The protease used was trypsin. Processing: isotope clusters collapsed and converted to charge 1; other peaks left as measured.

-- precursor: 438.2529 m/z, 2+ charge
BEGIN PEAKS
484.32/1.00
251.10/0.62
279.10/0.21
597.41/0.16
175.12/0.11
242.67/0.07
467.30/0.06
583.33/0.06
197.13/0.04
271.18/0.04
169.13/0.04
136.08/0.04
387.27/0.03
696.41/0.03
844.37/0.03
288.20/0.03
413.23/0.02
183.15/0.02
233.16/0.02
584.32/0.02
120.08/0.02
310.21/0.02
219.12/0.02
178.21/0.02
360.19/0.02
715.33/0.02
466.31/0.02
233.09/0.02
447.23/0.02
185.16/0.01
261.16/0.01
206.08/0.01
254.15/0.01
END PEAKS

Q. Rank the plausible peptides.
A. DYIPVLR (prob. 0.99)

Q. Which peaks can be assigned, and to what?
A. 484.32 y4 | 251.10 a2 | 279.10 b2 | 597.41 y5 | 175.12 y1 | 242.67 y4^2 | 467.30 y4-17 | 197.13 int(PV) | 271.18 y2-17 | 169.13 int(PV-28) | 136.08 immonium Y | 387.27 y3 | 288.20 y2 | 310.21 int(IPV) | 466.31 y4-18